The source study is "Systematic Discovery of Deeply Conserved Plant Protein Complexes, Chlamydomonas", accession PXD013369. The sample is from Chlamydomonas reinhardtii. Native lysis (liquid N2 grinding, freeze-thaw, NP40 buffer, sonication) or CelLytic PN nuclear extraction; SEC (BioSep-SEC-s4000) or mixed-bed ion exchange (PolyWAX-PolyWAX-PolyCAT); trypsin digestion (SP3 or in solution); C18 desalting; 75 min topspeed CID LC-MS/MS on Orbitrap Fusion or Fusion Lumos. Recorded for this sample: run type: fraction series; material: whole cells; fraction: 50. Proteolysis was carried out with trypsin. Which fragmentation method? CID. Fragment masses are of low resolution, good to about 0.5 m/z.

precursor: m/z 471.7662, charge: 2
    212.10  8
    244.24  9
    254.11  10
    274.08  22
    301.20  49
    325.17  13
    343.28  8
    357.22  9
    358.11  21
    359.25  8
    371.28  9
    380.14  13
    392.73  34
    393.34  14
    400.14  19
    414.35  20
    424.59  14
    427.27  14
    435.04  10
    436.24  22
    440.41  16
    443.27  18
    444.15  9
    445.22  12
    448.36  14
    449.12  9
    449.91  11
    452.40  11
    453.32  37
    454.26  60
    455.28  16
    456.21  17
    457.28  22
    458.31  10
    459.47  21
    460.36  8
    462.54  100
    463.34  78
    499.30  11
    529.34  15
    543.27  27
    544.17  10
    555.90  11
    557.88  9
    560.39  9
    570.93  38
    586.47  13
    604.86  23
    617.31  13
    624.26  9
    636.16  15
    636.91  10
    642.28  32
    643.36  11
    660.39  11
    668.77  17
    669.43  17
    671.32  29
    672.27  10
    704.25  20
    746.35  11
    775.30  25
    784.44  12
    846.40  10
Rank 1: ASLQELPGK (99%)
Monoisotopic mass: 941.5182 Da
Mass error: -0.4 ppm
Matched intensity: 33%
Bonds covered: 6 of 8
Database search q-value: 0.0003
Protein match: Uncharacterized protein (CHLRE_03g178400v5, A0A2K3DXJ8)
Organism: Chlamydomonas reinhardtii
Residues the ladder does not order: P7-K9
Assignments: 462.54 (p-H2O 2+) | 301.20 (y3) | 392.73 (y7 2+) | 642.28 (b6) | 671.32 (y6) | 543.27 (y5) | 436.24 (y8 2+) | 414.35 (y4) | 400.14 (b4) | 784.44 (y7) | 643.36 (b6 M+1) | 254.11 (b3-H2O) | 672.27 (y6 M+1) | 544.17 (y5 M+1) | 624.26 (b6-H2O)